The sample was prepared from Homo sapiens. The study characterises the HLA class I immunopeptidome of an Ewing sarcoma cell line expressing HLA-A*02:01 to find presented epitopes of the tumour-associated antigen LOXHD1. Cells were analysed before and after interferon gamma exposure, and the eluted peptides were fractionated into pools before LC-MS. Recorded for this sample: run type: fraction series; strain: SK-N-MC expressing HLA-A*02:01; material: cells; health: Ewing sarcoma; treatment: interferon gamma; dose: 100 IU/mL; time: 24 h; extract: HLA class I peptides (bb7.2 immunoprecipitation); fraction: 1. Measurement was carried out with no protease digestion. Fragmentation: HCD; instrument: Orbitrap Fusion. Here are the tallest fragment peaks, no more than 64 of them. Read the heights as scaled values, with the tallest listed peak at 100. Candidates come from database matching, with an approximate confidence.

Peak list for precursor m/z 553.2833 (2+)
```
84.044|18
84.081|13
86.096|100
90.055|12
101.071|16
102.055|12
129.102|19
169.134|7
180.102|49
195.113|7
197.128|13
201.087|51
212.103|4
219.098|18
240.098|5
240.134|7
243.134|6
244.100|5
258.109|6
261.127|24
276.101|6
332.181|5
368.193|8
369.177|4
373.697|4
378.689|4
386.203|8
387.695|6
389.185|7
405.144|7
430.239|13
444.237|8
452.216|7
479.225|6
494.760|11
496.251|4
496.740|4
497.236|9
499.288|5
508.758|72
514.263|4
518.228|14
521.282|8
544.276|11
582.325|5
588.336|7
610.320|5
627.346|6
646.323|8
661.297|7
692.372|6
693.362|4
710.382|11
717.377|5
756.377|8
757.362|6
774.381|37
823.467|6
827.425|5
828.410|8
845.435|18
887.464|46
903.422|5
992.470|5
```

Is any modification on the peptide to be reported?
Yes, specifically oxidation on M2.

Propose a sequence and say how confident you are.
IM[Oxidation]QEKQIEA
How sure: very high

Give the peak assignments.
90.06 is y1; 219.10 is y2; 332.18 is y3; 588.34 is y5; 717.38 is y6; 845.44 is y7; 992.47 is y8; 496.74 is y8^2; 261.13 is b2; 389.19 is b3; 518.23 is b4; 646.32 is b5; 774.38 is b6; 387.70 is b6^2; 887.46 is b7; 444.24 is b7^2; 508.76 is b8^2; 201.09 is y2-18; 827.43 is y7-18; 828.41 is y7-17; 197.13 is b2-64; 582.33 is b5-64; 710.38 is b6-64; 756.38 is b6-18; 757.36 is b6-17; 378.69 is b6-18^2; 823.47 is b7-64; 521.28 is prec-64^2; 544.28 is prec-18^2; 240.10 is internal QE-18; 243.13 is internal IE; 258.11 is internal QE; 276.10 is internal M[Oxidation]Q; 368.19 is internal QEK-18; 386.20 is internal QEK; 405.14 is internal M[Oxidation]QE; 499.29 is internal EKQI; 514.26 is internal QEKQ; 84.04 is E-18 immonium; 84.08 is K-17 immonium; 86.10 is L/I immonium; 101.07 is Q immonium; 102.06 is E immonium

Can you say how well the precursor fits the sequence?
Against the calculated m/z of 553.2815, the error is +3.2 ppm.

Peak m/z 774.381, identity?
m/z 774.381 = b6; the first 6 residues (IMQEKQ), charge 1+.

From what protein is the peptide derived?
Centromere protein H (CENPH, Q9H3R5), residues 72 to 80.